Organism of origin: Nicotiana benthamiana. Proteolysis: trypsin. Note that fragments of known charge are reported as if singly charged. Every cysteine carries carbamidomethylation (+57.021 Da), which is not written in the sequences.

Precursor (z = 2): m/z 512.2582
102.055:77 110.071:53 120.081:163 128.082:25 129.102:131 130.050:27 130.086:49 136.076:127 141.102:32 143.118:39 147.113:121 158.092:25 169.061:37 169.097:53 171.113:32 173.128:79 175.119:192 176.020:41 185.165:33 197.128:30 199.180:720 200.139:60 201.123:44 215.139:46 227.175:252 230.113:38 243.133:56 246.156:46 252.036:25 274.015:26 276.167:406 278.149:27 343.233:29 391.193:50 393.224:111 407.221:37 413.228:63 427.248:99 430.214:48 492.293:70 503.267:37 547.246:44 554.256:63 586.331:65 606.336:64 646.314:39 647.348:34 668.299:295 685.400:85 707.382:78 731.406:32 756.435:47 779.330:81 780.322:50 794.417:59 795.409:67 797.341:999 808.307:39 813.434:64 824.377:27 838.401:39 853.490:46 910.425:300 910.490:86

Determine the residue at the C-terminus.
R, arginine.

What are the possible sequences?
1. LLENYDTR 99%

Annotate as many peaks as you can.
y6 (797.341), a2 (199.180), y2 (276.167), y7 (910.425), y5 (668.299), b2 (227.175), y1 (175.119), imm. Y (136.076), y6-H2O (779.330), imm. E (102.055), y4 (554.256), LE internal (243.133), y6-NH3 (780.322), y3 (391.193), LE-CO internal (215.139), y1-NH3 (158.092)